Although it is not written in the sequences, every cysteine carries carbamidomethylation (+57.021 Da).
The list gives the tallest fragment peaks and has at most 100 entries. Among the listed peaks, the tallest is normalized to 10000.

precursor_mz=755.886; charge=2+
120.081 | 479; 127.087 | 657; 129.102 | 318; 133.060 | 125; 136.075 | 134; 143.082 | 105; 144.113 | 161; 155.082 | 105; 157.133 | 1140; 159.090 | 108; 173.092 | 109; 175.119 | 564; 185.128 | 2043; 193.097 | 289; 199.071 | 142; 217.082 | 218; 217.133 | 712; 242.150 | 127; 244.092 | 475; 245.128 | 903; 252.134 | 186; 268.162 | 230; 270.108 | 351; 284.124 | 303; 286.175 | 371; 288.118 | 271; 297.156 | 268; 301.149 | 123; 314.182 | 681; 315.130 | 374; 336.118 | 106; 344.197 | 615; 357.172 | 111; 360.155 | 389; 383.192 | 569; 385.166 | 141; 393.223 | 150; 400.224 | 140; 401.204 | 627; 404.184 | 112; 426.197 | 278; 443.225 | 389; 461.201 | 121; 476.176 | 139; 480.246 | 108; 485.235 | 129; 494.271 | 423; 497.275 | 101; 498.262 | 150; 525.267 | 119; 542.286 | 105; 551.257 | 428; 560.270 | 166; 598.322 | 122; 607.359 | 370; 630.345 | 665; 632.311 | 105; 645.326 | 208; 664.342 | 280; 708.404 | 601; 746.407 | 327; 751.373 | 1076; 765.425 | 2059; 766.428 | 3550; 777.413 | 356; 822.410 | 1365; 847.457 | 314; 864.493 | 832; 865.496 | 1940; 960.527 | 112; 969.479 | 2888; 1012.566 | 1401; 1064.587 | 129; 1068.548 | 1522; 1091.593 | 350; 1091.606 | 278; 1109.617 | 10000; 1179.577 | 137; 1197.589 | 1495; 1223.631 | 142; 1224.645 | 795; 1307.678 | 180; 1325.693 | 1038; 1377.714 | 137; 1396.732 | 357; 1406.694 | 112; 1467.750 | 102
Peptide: AAK[Carbamyl]EVFASLFNDR
Match confidence: 0.60
Not ruled out: [Carbamyl]-AAKEVFASLFNDR, 0.30
Localization is not certain.
From protein: Phosphoenolpyruvate synthase (ppsA, Q02KR1)
Position in protein: 154-166
Species: Pseudomonas aeruginosa
Observed mass: 1509.757 Da
Peak assignments (best match):
  120.081 imm(F)
  143.082 b2
  175.119 y1
  297.156 b3-NH3
  314.182 b3
  426.197 b4-NH3
  443.225 b4
  525.267 b5-NH3
  551.257 y4
  664.342 y5
  751.373 y6
  822.410 y7
  969.479 y8
  1068.548 y9
  1179.577 y10-H2O
  1197.589 y10

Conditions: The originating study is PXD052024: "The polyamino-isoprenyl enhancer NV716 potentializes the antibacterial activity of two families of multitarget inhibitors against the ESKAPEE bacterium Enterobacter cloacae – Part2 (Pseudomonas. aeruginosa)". The specimen is from Pseudomonas aeruginosa BWHPSA046. Conditions of this sample: strain: PAO1; material: total cell lysate; extract: streptavidin enrichment of desthiobiotin-clicked proteins. Enzyme used for proteolysis: trypsin. The measurements were made on Q Exactive Plus. Fragments with a clear isotope pattern were recalculated as singly charged ions.